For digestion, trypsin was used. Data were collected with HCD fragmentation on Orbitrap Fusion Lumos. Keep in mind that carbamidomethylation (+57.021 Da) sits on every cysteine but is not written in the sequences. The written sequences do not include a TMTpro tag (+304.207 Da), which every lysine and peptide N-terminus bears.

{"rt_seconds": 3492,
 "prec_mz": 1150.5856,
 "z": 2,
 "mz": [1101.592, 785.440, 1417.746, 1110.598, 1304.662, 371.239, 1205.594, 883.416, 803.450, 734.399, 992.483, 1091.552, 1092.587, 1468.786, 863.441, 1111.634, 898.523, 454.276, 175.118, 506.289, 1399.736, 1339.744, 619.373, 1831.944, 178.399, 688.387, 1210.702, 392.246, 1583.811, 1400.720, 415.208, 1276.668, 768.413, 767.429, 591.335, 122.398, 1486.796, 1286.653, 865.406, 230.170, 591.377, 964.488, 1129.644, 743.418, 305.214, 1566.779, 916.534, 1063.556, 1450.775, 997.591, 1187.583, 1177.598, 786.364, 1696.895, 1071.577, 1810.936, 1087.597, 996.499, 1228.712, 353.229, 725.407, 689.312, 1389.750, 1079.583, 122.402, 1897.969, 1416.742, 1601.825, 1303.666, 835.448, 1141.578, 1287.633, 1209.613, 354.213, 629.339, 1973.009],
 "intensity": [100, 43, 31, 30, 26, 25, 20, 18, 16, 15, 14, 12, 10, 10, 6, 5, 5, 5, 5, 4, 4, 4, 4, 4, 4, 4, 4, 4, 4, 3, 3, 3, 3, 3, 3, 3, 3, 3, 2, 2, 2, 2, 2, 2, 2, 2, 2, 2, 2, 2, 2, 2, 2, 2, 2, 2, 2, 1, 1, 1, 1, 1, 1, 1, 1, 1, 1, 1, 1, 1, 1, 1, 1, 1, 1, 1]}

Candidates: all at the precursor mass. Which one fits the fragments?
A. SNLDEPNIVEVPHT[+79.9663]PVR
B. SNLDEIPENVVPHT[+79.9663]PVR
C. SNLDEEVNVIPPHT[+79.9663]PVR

C = SNLDEEVNVIPPHT[+79.9663]PVR.

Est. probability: 0.99
Annotated peaks:
175.118,y1
305.214,whole tag
353.229,y3-H2O
354.213,y3-NH3
371.239,y3
392.246,b1
454.276,y4-H3PO4
506.289,b2
591.335,y5-H3PO4
591.377,a3
619.373,b3
688.387,y6-H3PO4
689.312,y5
734.399,b4
785.440,y7-H3PO4
786.364,y6
835.448,a5
863.441,b5
865.406,y7-H2O
883.416,y7
898.523,y8-H3PO4
964.488,a6
992.483,b6
996.499,y8
997.591,y9-H3PO4
1063.556,a7
1091.552,b7
1101.592,precursor-H3PO4^2+
1111.634,y10-H3PO4
1141.578,precursor-H2O^2+
1177.598,a8
1187.583,b8-H2O
1205.594,b8
1209.613,y10
1210.702,y11-H3PO4
1276.668,a9
1286.653,b9-H2O
1287.633,b9-NH3
1304.662,b9
1339.744,y12-H3PO4
1389.750,a10
1399.736,b10-H2O
1400.720,b10-NH3
1417.746,b10
1468.786,y13-H3PO4
1583.811,y14-H3PO4
1696.895,y15-H3PO4
1810.936,y16-H3PO4
1831.944,b14-H3PO4